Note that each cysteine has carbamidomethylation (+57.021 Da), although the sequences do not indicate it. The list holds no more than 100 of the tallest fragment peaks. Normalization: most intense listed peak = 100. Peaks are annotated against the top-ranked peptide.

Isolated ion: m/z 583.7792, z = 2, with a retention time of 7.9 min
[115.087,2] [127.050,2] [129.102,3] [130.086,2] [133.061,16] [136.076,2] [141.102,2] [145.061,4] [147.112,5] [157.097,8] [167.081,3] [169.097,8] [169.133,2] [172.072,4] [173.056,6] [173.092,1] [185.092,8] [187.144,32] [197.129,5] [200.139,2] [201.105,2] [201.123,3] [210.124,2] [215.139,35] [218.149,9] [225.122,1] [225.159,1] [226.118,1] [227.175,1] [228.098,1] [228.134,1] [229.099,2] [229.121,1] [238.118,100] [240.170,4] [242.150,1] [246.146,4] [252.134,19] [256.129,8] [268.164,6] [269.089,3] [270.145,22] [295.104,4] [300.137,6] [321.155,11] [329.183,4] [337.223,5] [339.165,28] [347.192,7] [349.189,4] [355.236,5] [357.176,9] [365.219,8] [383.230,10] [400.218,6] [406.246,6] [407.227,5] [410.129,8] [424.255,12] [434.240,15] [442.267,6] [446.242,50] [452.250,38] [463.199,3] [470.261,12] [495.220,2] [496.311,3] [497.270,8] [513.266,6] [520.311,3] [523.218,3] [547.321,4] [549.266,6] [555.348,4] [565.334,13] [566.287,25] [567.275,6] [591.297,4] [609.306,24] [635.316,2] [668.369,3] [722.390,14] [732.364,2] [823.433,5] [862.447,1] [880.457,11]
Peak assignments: 147.11 y_1+ +K | 218.15 y_2+ +A | 349.19 y_3+ +M | 446.24 y_4+ +P | 609.31 y_5+ +Y | 722.39 y_6+ +I | 823.43 y_7+ +T | 880.46 y_8+ +G | 173.06 b_2+ +DG | 129.10 y_1-H2O+ | 130.09 y_1-NH3+ | 200.14 y_2-H2O+ | 201.12 y_2-NH3+ | 862.45 y_8-H2O+ | 269.09 b_3-H2O+ | 145.06 a_2+ | 136.08 imm(Y)
Best candidate: DGNGTIYPMAK
Estimated confidence: secure
Modified residues: none; Theoretical neutral mass: 1165.5438 Da; Error: +0.1 ppm; Measured neutral mass: 1165.544 Da

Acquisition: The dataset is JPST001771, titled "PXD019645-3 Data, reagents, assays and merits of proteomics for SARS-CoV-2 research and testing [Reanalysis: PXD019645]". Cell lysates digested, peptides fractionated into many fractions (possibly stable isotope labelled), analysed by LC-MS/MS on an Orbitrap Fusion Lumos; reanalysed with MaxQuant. Sample details: material: cells. Cleavage enzyme: trypsin. Acquired on Orbitrap Fusion Lumos.